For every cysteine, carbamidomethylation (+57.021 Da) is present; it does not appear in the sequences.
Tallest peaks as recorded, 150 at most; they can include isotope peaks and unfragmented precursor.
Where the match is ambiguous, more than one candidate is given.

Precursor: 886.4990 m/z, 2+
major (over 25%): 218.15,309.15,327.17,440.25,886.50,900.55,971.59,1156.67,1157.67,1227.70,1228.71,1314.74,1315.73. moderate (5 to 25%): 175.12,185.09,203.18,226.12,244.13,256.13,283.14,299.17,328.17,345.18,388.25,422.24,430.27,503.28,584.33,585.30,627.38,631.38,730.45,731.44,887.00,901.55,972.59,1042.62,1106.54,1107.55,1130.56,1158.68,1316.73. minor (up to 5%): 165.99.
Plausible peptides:
  AATTISANAAGIVKDAVAK (confident)
Modifications: none
Formula: C76H134N22O26
Calculated mass: 1770.9840 Da
Explained intensity: 78%
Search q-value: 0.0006
Observed mass: 1770.983 Da
Order not shown by the fragments: A1-T3, G11-I12, A16-V17, A18-K19
Fragment matches:
  218.15 y2+
  388.25 y4+
  503.28 y5+
  631.38 y6+
  730.45 y7+
  900.55 y9+
  971.59 y10+
  1042.62 y11+
  1156.67 y12+
  1227.70 y13+
  1314.74 y14+
  244.13 b3+
  345.18 b4+
  226.12 b3-H2O+
  327.17 b4-H2O+
  440.25 b5-H2O+
  886.50 precursor++
  328.17 b4-H2O+ M+1
  887.00 precursor++ M+1
  901.55 y9+ M+1
  972.59 y10+ M+1
  1157.67 y12+ M+1
  1158.68 y12+ M+2
  1228.71 y13+ M+1
  1315.73 y14+ M+1
  1316.73 y14+ M+2

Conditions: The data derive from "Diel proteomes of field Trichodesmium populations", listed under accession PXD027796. Hand-picked colonies rinsed in filtered seawater, collected on 0.2 µm filters and flash frozen; SDS protein extraction, tube-gel trypsin digestion; 4 h C18 nanoLC gradient on a Q Exactive HF, MS1 m/z 380-1280, data-dependent acquisition. Sample details: organism: Trichodesmium; material: colonies of mixed morphology; setting: open ocean surface, subtropical Atlantic; extract: SDS protein extract, tryptic digest. Enzyme used for proteolysis: trypsin. Instrument used: Q Exactive HF.